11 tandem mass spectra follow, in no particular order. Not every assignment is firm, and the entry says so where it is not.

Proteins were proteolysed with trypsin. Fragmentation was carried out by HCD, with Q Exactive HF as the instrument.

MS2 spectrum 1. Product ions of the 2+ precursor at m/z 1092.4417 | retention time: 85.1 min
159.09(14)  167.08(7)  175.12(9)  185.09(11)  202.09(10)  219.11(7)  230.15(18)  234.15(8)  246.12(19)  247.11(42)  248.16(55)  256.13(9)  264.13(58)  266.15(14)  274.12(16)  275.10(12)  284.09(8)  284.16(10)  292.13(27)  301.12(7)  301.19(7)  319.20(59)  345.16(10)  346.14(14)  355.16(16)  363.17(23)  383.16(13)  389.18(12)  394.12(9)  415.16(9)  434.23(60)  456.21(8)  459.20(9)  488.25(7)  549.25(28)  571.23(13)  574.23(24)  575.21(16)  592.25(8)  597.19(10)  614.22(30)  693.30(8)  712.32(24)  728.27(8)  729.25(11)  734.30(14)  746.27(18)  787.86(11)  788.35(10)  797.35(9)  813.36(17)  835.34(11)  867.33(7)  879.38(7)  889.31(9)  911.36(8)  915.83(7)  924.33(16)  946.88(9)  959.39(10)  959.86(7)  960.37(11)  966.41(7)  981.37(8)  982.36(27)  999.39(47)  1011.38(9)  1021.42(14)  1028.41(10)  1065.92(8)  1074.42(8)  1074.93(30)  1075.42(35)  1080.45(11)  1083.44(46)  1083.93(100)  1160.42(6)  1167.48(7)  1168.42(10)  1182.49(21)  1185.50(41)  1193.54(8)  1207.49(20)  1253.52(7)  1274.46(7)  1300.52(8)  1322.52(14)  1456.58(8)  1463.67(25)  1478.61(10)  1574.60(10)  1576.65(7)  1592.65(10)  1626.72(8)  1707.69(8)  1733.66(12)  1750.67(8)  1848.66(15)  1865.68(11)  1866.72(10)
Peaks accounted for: 248.16 [y2 +TK]; 319.20 [y3 +A]; 434.23 [y4 +D]; 571.23 [y5 +D(+21.98)]; 734.30 [y6 +Y]; 835.34 [y7 +T]; 1021.42 [y8 +W]; 1207.49 [y10 +GE]; 1322.52 [y11 +D]; 1478.61 [y13 +GV]; 1592.65 [y14 +N]; 1707.69 [y15 +D]; 911.36 [y16²⁺ +N]; 946.88 [y17²⁺ +A]; 1028.41 [y18²⁺ +Y]; 292.13 [b2 +QY]; 363.17 [b3 +A]; 1750.67 [b15]; 1865.68 [b16 +D]; 230.15 [y2-H2O]; 301.19 [y3-H2O]; 274.12 [b2-H2O]; 275.10 [b2-NH3]; 345.16 [b3-H2O]; 346.14 [b3-NH3]; 459.20 [b4-H2O]; 574.23 [b5-H2O]; 575.21 [b5-NH3]; 746.27 [b7-NH3]; 959.39 [b9-H2O]; 960.37 [b9-NH3]; 1848.66 [b16-NH3]; 264.13 [a2]; 1083.44 [p-H2O²⁺]; 1083.93 [p-NH3²⁺]; 301.12 [int(AND)]; 159.09 [immonium W]
Candidate: QYANDNGVDGEWTYDDATK with a sodium ion in place of a proton (+21.982 Da); the site is not settled
Confidence: 90%
Protein match: Immunoglobulin G-binding protein G (spg, P06654); Protein positions: 258-276

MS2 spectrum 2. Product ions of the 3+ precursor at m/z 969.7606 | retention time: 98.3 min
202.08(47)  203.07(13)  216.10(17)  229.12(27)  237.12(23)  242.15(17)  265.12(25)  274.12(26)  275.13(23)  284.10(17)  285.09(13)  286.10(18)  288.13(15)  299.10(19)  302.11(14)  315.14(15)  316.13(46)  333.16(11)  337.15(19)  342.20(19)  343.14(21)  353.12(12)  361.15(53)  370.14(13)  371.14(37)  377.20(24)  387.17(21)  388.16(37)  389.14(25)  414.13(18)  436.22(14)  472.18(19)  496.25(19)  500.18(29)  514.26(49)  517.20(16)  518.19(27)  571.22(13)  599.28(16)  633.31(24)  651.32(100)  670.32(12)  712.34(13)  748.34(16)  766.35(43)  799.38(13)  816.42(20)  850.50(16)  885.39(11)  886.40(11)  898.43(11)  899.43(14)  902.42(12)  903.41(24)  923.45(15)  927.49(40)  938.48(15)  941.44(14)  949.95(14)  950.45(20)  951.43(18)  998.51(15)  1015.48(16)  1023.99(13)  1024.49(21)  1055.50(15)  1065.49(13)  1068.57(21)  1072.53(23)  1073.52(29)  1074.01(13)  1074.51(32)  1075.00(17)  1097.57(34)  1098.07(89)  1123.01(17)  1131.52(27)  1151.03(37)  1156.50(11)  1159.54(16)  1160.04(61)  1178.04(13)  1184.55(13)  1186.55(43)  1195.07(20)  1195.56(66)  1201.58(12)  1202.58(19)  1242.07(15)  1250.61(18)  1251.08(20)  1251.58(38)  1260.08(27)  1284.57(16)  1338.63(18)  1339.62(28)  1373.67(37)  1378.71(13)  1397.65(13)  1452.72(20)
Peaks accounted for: 377.20 [y3 +TEK]; 514.26 [y4 +H]; 651.32 [y5 +H]; 766.35 [y6 +N(+0.98)]; 903.41 [y7 +H]; 1073.52 [y9 +GL]; 1202.58 [y10 +E]; 1339.62 [y11 +H]; 670.32 [y11²⁺]; 1452.72 [y12 +L]; 950.45 [y16²⁺]; 1023.99 [y17²⁺ +F]; 1074.51 [y18²⁺ +T]; 1131.52 [y19²⁺ +N]; 1160.04 [y20²⁺ +G]; 1195.56 [y21²⁺ +A]; 1260.08 [y22²⁺ +E]; 203.07 [b2 +SN(+0.98)]; 389.14 [b3 +W]; 518.19 [b4 +E]; 496.25 [y4-H2O]; 633.31 [y5-H2O]; 748.34 [y6-H2O]; 885.39 [y7-H2O]; 886.40 [y7-NH3]; 1055.50 [y9-H2O]; 1184.55 [y10-H2O]; 941.44 [y16-H2O²⁺]; 1015.48 [y17-NH3²⁺]; 1065.49 [y18-H2O²⁺]; 1123.01 [y19-NH3²⁺]; 1151.03 [y20-H2O²⁺]; 1186.55 [y21-H2O²⁺]; 1251.08 [y22-H2O²⁺]; 1251.58 [y22-NH3²⁺]; 371.14 [b3-H2O]; 500.18 [b4-H2O]; 571.22 [b5-H2O]; 361.15 [a3]; 216.10 [int(NT)]; 274.12 [int(N(+0.98)W-CO)]; 275.13 [int(HH)]; 288.13 [int(WE-CO)]; 302.11 [int(N(+0.98)W)]; 316.13 [int(WE)]; 387.17 [int(WEA)]; 1024.49 [y17²⁺ M+1]
Candidate: SN(+0.98)WEAGNTFTC(+57.02)SVLHEGLHN(+0.98)HHTEK
Confidence: 90%
Chemical formula: C124H179N37O43S; Precursor mass error: -2.7 ppm

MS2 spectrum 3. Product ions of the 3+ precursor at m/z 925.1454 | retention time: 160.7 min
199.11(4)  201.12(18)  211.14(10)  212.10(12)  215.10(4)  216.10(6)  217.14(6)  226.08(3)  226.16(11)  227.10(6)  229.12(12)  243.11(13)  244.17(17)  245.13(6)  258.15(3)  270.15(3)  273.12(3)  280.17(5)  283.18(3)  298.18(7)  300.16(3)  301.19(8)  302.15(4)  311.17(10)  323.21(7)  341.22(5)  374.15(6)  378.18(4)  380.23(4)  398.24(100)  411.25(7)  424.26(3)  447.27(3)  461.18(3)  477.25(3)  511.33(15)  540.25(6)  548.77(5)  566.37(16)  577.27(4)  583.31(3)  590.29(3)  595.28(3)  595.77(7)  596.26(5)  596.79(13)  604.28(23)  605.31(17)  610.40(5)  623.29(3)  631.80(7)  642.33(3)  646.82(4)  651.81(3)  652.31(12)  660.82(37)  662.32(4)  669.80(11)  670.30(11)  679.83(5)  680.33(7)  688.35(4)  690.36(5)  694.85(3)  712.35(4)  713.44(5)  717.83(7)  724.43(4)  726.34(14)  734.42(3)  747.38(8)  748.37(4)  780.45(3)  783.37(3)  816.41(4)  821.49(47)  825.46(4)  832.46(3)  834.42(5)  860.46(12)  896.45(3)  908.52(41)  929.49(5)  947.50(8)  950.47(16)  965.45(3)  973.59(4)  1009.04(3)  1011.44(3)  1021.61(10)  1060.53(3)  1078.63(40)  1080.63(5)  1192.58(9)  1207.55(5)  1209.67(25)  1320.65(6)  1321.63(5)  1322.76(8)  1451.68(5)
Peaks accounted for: 244.17 [y2 +PK]; 301.19 [y3 +G]; 398.24 [y4 +P]; 511.33 [y5 +L]; 610.40 [y6 +V]; 724.43 [y7 +N]; 821.49 [y8 +P]; 411.25 [y8²⁺]; 908.52 [y9 +S]; 1021.61 [y10 +L]; 1078.63 [y11 +G]; 1209.67 [y12 +M]; 1322.76 [y13 +L]; 211.14 [b2 +IP]; 447.27 [b4 +VH]; 690.36 [b6 +QN(+0.98)]; 747.38 [b7 +G]; 860.46 [b8 +L]; 947.50 [b9 +S]; 1192.58 [b11 +MN]; 596.79 [b11²⁺]; 1320.65 [b12 +Q]; 660.82 [b12²⁺]; 1451.68 [b13 +M]; 726.34 [b13²⁺]; 226.16 [y2-H2O]; 283.18 [y3-H2O]; 380.23 [y4-H2O]; 929.49 [b9-H2O]; 1060.53 [b10-H2O]; 651.81 [b12-H2O²⁺]; 652.31 [b12-NH3²⁺]; 717.83 [b13-NH3²⁺]; 201.12 [int(LS)]; 212.10 [int(PN)]; 217.14 [int(ML-CO)]; 243.11 [int(NQ)]; 245.13 [int(ML)]; 258.15 [int(GLS)]; 280.17 [int(LSP-H2O)]; 298.18 [int(LSP)]; 302.15 [int(LMG)]; 311.17 [int(PNV)]; 374.15 [int(MNQ)]; 424.26 [int(PNVL)]; 461.18 [int(SMNQ)]; 577.27 [int(PVHQN(+0.98))]
Candidate: IPVHQN(+0.98)GLSMNQMLMGLSPNVLPGPK
Confidence: 90%
Alternatives: IPVHQ(+0.98)NGLSMNQMLMGLSPNVLPGPK 10%
Chemical formula: C121H201N33O35S3; Precursor mass error: +0.7 ppm; Protein match: Dachshund homolog 1 (DACH1, Q9UI36); Protein positions: 530-555

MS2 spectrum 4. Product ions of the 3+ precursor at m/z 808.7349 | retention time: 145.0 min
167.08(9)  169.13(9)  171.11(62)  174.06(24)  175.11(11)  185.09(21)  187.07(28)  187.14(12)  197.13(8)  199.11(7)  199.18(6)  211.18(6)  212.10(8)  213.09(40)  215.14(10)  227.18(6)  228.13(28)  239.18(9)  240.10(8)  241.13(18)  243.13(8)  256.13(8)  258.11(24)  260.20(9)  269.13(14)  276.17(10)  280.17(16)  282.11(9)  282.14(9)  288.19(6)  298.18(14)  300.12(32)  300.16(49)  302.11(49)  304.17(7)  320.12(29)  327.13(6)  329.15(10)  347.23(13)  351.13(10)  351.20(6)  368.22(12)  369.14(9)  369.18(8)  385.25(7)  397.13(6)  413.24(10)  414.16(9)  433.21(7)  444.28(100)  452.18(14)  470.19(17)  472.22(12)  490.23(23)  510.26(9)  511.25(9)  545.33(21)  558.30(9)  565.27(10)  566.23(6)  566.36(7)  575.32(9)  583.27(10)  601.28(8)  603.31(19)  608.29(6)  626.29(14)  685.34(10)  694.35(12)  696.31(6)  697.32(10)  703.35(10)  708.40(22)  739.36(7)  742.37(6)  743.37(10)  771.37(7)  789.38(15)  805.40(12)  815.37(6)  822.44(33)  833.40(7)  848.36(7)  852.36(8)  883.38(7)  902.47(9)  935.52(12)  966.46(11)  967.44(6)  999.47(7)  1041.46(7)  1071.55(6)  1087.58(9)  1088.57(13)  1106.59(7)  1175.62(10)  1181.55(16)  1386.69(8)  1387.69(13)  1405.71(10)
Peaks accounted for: 260.20 [y2 +LK]; 347.23 [y3 +S]; 444.28 [y4 +P]; 171.11 [b2 +GL]; 300.16 [b3 +E]; 490.23 [b4 +W(+3.99)]; 603.31 [b5 +I]; 789.38 [b7 +GE]; 902.47 [b8 +I]; 282.14 [b3-H2O]; 472.22 [b4-H2O]; 771.37 [b7-H2O]; 575.32 [a5]; 280.17 [int(PSL-H2O)]; 282.11 [int(PDS-H2O)]; 298.18 [int(PSL)]; 300.12 [int(PDS)]; 327.13 [int(NPD)]; 413.24 [int(IGEI)]; 433.21 [int(LEW(+3.99))]; 601.28 [int(PDSSTI)]
Candidate: GLEW(+3.99)IGEINPDSSTINYSPSLK
Confidence: 40%

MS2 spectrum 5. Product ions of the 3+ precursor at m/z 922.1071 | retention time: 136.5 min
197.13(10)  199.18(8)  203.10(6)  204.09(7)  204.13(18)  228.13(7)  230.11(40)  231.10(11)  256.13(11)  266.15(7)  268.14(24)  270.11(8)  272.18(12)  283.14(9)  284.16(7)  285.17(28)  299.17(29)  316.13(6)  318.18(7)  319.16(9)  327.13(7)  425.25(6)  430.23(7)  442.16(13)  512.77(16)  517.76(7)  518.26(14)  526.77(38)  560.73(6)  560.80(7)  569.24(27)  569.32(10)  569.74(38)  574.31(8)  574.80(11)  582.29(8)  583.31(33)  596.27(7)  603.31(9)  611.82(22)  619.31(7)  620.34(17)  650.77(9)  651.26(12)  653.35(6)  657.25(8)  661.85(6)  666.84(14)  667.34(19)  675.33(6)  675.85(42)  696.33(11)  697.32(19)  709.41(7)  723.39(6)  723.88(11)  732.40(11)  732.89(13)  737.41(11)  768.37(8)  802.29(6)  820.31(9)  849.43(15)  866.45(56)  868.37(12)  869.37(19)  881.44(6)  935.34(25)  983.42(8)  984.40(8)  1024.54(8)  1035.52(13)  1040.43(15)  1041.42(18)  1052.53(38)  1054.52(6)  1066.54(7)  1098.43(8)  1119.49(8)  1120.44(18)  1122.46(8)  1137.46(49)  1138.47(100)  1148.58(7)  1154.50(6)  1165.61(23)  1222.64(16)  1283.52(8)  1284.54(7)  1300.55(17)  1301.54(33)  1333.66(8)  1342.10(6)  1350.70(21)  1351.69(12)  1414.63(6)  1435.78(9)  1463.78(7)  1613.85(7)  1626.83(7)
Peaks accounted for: 204.13 [y2 +GK]; 319.16 [y3 +N(+0.98)]; 596.27 [y5 +NY]; 697.32 [y6 +T]; 869.37 [y8 +GD]; 984.40 [y9 +D]; 1041.42 [y10 +G]; 1138.47 [y11 +P]; 569.74 [y11²⁺]; 1301.54 [y12 +Y]; 651.26 [y12²⁺]; 1414.63 [y13 +I]; 285.17 [b2 +QR]; 737.41 [b7]; 866.45 [b8 +E]; 1052.53 [b9 +W]; 526.77 [b9²⁺]; 1165.61 [b10 +I]; 583.31 [b10²⁺]; 1222.64 [b11 +G]; 611.82 [b11²⁺]; 1350.70 [b12 +Q]; 675.85 [b12²⁺]; 1463.78 [b13 +I]; 732.40 [b13²⁺]; 1626.83 [b14 +Y]; 560.73 [y11-H2O²⁺]; 1283.52 [y12-H2O]; 268.14 [b2-NH3]; 849.43 [b8-NH3]; 1035.52 [b9-NH3]; 517.76 [b9-H2O²⁺]; 518.26 [b9-NH3²⁺]; 1148.58 [b10-NH3]; 574.31 [b10-H2O²⁺]; 574.80 [b10-NH3²⁺]; 603.31 [b11-NH3²⁺]; 1333.66 [b12-NH3]; 666.84 [b12-H2O²⁺]; 667.34 [b12-NH3²⁺]; 723.39 [b13-H2O²⁺]; 723.88 [b13-NH3²⁺]; 1024.54 [a9]; 1435.78 [a13]; 270.11 [int(PGD)]; 283.14 [int(PGQ)]; 299.17 [int(QGL)]; 316.13 [int(EW)]; 327.13 [int(PGDG)]; 442.16 [int(PGDGD)]; 582.29 [int(PGQGLE)]; 732.89 [b13²⁺ M+1]
Candidate: QRPGQGLEWIGQIYPGDGDTNYN(+0.98)GK
Confidence: 80%
Alternatives: QRPGQGLEWIGQIYPGDGDTN(+0.98)YNGK 15%

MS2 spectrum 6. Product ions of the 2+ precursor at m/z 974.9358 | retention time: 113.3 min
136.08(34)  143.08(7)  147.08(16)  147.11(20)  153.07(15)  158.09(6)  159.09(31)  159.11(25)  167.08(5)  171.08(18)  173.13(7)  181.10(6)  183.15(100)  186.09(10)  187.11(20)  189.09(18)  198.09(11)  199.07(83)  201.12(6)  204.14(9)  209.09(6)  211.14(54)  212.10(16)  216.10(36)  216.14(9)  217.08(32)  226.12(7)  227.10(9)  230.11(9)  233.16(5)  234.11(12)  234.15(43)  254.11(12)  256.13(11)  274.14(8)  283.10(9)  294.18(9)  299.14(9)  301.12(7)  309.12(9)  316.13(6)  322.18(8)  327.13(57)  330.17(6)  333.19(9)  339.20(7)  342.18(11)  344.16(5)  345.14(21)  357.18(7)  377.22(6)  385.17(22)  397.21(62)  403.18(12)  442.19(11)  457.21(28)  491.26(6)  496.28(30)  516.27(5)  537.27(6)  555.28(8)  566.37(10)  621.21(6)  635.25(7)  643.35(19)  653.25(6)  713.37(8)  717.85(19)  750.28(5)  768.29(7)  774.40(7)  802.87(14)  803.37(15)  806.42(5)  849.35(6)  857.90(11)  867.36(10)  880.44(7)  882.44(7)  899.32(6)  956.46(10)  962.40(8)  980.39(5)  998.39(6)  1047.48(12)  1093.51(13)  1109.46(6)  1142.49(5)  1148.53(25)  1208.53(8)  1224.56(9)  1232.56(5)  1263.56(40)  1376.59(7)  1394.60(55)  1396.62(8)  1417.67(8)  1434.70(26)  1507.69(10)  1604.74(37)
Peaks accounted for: no ion series assigned
Candidate: no confident match

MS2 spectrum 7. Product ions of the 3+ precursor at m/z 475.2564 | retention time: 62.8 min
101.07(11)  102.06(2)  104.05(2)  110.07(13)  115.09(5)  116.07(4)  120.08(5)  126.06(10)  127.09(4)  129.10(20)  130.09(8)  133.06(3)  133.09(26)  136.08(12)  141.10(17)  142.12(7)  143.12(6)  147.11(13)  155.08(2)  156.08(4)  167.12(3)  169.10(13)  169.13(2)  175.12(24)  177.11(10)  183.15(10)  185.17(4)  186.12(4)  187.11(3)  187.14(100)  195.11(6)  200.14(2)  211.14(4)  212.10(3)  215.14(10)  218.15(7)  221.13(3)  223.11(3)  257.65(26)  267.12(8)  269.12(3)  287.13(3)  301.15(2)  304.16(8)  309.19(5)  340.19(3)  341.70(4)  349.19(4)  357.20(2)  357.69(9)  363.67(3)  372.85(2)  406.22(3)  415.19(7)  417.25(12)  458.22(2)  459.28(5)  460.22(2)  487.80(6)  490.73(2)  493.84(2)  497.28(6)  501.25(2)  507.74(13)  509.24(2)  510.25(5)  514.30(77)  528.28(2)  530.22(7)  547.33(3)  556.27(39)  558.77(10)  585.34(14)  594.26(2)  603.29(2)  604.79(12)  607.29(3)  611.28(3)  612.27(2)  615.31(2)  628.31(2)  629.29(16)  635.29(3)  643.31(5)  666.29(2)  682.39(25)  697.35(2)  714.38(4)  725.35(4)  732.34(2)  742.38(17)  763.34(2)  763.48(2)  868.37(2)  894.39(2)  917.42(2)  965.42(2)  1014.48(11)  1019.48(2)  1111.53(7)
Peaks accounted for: 175.12 [y1 +R]; 304.16 [y2 +E]; 417.25 [y3 +I]; 514.30 [y4 +P]; 257.65 [y4²⁺]; 585.34 [y5 +A]; 682.39 [y6 +P]; 341.70 [y6²⁺]; 629.29 [b5]; 742.38 [b6 +L]; 287.13 [y2-NH3]; 497.28 [y4-NH3]; 611.28 [b5-H2O]; 612.27 [b5-NH3]; 725.35 [b6-NH3]; 186.12 [a2]; 714.38 [a6]; 340.19 [int(PIE)]; 415.19 [int(NNK(+58.01))]; 530.22 [int(NNK(+58.01)D)]; 102.06 [immonium E]
Candidate: VNNK(+58.01)DLPAPIER
Confidence: 65%
Alternatives: (+58.01)-VNNKDLPAPIER 5%

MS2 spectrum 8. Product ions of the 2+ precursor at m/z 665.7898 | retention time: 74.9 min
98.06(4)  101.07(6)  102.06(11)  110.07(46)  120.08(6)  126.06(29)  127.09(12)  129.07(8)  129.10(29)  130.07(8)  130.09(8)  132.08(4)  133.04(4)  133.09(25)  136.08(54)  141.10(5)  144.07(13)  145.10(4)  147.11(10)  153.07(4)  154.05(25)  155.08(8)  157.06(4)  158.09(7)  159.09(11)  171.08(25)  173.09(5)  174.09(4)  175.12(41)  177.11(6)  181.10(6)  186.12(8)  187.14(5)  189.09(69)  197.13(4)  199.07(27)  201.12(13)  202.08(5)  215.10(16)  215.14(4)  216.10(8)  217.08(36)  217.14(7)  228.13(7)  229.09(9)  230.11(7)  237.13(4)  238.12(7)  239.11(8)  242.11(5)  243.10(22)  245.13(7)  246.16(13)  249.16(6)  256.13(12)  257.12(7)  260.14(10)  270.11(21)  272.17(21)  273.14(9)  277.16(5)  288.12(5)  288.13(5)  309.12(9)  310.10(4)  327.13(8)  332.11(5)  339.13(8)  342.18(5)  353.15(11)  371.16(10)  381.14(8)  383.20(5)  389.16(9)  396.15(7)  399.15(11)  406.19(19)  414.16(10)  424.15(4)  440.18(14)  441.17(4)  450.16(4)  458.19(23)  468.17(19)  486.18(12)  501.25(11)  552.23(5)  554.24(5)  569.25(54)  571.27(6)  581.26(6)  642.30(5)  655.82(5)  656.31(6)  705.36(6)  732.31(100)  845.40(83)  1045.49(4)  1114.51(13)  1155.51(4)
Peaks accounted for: 175.12 [y1 +R]; 246.16 [y2 +A]; 406.19 [y3 +C(+57.02)]; 569.25 [y4 +Y]; 732.31 [y5 +Y]; 845.40 [y6 +L]; 1114.51 [y9 +DT(-18.01)A]; 217.08 [b2 +SE]; 332.11 [b3 +D]; 486.18 [b5 +T(-18.01)A]; 158.09 [y1-NH3]; 389.16 [y3-NH3]; 552.23 [y4-NH3]; 199.07 [b2-H2O]; 468.17 [b5-H2O]; 581.26 [b6-H2O]; 189.09 [a2]; 458.19 [a5]; 127.09 [int(T(-18.01)A-CO)]; 155.08 [int(T(-18.01)A)]; 249.16 [int(LY-CO)]; 270.11 [int(DT(-18.01)A)]; 277.16 [int(LY)]; 383.20 [int(DT(-18.01)AL)]; 399.15 [int(EDT(-18.01)A)]; 102.06 [immonium E]; 133.04 [immonium C(cam)]; 136.08 [immonium Y]
Candidate: SEDT(-18.01)ALYYC(+57.02)AR
Confidence: 40%
Alternatives: SEDT(-18.01)AIYYC(+57.02)AR 40%; SED(-18.01)TALYYC(+57.02)AR 5%

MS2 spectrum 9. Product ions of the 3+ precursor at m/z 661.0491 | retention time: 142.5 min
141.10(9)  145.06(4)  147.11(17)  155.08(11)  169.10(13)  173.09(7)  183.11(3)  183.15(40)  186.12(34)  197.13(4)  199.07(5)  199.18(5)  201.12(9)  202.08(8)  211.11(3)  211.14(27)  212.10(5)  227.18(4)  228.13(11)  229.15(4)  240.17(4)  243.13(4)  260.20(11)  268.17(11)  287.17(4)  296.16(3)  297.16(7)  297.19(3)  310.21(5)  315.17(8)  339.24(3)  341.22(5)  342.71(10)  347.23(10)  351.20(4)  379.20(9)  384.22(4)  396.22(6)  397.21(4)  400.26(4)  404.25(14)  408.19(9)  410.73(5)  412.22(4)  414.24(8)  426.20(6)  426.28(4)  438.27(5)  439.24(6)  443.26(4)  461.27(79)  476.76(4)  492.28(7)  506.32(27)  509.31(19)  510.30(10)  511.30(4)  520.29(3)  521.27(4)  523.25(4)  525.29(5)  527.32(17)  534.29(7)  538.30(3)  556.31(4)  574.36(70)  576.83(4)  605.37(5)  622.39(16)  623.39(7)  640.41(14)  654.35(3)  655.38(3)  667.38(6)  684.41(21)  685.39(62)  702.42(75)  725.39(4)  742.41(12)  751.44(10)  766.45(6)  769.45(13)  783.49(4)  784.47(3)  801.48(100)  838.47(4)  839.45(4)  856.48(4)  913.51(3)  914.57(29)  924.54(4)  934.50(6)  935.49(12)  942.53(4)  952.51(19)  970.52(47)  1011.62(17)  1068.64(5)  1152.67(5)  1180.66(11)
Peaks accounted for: 147.11 [y1 +K]; 260.20 [y2 +L]; 347.23 [y3 +S]; 404.25 [y4 +G]; 461.27 [y5 +G]; 574.36 [y6 +L]; 702.42 [y7 +Q]; 801.48 [y8 +V]; 914.57 [y9 +L]; 1011.62 [y10 +P]; 506.32 [y10²⁺]; 1068.64 [y11 +G]; 414.24 [b3 +EVK(+57.02)]; 527.32 [b4 +L]; 640.41 [b5 +L]; 769.45 [b6 +E]; 856.48 [b7 +S]; 913.51 [b8 +G]; 970.52 [b9 +G]; 534.29 [b10²⁺ +P]; 1180.66 [b11 +L]; 443.26 [y5-H2O]; 684.41 [y7-H2O]; 685.39 [y7-NH3]; 342.71 [y7-H2O²⁺]; 211.11 [b2-H2O]; 396.22 [b3-H2O]; 397.21 [b3-NH3]; 509.31 [b4-H2O]; 622.39 [b5-H2O]; 751.44 [b6-H2O]; 838.47 [b7-H2O]; 839.45 [b7-NH3]; 952.51 [b9-H2O]; 476.76 [b9-H2O²⁺]; 525.29 [b10-H2O²⁺]; 201.12 [a2]; 942.53 [a9]; 1152.67 [a11]; 655.38 [p-NH3³⁺]; 145.06 [int(SG)]; 155.08 [int(GP)]; 183.15 [int(PL-CO)]; 199.18 [int(LL-CO)]; 202.08 [int(SGG)]; 211.14 [int(PL)]; 212.10 [int(GGP)]; 227.18 [int(LL)]; 228.13 [int(VQ)]; 243.13 [int(LE)]; 268.17 [int(GPL)]; 310.21 [int(PLV)]; 315.17 [int(LGGS)]; 341.22 [int(LVQ)]; 438.27 [int(PLVQ)]
Candidate: EVK(+57.02)LLESGGPLVQLGGSLK
Confidence: 70%

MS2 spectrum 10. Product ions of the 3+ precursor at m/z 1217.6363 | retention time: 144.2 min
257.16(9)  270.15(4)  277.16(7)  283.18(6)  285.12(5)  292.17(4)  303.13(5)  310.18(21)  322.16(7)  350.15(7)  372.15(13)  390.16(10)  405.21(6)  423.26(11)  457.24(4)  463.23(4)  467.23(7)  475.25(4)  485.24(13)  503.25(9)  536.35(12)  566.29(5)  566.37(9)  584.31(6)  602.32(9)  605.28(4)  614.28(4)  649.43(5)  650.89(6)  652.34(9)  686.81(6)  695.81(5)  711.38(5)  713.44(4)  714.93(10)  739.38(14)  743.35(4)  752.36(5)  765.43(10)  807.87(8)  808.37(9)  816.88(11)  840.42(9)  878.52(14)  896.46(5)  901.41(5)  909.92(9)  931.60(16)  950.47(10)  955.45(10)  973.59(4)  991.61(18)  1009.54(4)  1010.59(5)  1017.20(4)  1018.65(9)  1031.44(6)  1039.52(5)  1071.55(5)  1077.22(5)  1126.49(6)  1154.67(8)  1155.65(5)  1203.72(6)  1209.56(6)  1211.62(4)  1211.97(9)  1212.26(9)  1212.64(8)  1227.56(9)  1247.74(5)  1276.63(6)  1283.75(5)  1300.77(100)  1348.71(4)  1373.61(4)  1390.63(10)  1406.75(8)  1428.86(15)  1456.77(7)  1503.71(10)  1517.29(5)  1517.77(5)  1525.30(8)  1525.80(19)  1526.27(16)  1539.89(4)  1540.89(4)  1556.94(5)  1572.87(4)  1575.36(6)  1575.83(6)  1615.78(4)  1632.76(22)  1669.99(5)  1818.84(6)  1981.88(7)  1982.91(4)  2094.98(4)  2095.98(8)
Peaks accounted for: 310.18 [y2 +YK]; 423.26 [y3 +I]; 536.35 [y4 +L]; 649.43 [y5 +L]; 1456.77 [y24²⁺]; 1525.30 [y25²⁺ +H]; 303.13 [b3 +SSQ]; 390.16 [b4 +S]; 503.25 [b5 +I]; 602.32 [b6 +V]; 739.38 [b7 +H]; 840.42 [b8 +T]; 292.17 [y2-H2O]; 1283.75 [y11-H2O]; 1539.89 [y13-H2O]; 1540.89 [y13-NH3]; 285.12 [b3-H2O]; 372.15 [b4-H2O]; 485.24 [b5-H2O]; 584.31 [b6-H2O]; 1209.56 [b12-NH3]; 605.28 [b12-NH3²⁺]; 686.81 [b13-NH3²⁺]; 743.35 [b14-NH3²⁺]; 807.87 [b15-NH3²⁺]; 475.25 [a5]; 711.38 [a7]; 1211.97 [p-NH3³⁺]; 283.18 [int(KPG)]; 405.21 [int(YLQ)]; 463.23 [int(WYL)]; 467.23 [int(PGQSP)]; 808.37 [b15-NH3²⁺ M+1]; 1525.80 [y25²⁺ M+1]
Candidate: SSQSIVHTNGNTYLEWYLQKPGQSPK(+58.01)LLIYK
Confidence: 25%
Alternatives: SSQSIVHTNGNTYLEWYLQK(+58.01)PGQSPKLLIYK 10%

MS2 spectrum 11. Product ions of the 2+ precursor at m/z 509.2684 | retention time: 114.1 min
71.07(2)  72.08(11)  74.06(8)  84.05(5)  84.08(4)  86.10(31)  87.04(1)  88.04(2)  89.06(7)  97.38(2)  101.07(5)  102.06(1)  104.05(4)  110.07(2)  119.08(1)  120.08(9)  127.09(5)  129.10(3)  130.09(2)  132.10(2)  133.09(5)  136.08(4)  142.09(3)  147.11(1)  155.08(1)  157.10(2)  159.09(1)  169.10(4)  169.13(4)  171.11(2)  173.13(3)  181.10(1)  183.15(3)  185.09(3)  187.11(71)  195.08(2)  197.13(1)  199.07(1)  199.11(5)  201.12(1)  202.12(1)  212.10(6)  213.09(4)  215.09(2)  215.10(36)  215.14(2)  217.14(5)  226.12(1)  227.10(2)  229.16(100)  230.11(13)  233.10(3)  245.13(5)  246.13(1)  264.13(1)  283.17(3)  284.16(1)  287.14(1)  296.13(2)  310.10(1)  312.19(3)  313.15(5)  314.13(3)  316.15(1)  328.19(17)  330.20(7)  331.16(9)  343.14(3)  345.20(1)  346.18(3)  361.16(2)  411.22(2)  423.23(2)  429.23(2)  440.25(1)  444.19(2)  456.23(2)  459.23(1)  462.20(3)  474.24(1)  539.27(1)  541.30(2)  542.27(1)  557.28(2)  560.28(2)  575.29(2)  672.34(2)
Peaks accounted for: 132.10 [y1 +L]; 229.16 [y2 +P]; 330.20 [y3 +T]; 215.10 [b2 +DV]; 328.19 [b3 +L]; 459.23 [b4 +M]; 560.28 [b5 +T]; 312.19 [y3-H2O]; 440.25 [y4-H2O]; 541.30 [y5-H2O]; 672.34 [y6-H2O]; 542.27 [b5-H2O]; 88.04 [a1]; 187.11 [a2]; 171.11 [int(TP-CO)]; 181.10 [int(TP-H2O)]; 199.11 [int(TP)]; 202.12 [int(TQ-CO)]; 212.10 [int(TQ-H2O)]; 215.09 [int(MT-H2O)]; 217.14 [int(LM-CO)]; 230.11 [int(TQ)]; 233.10 [int(MT)]; 245.13 [int(LM)]; 313.15 [int(TQT-H2O)]; 331.16 [int(TQT)]; 343.14 [int(MTQ-H2O)]; 346.18 [int(LMT)]; 361.16 [int(MTQ)]; 462.20 [int(MTQT)]; 474.24 [int(LMTQ)]; 72.08 [immonium V]; 74.06 [immonium T]; 84.05 [immonium Q-NH3]; 86.10 [immonium L/I]; 101.07 [immonium Q]; 104.05 [immonium M]
Candidate: DVLMTQTPL
Confidence: 99%
Chemical formula: C44H76N10O15S; Precursor mass error: +1.0 ppm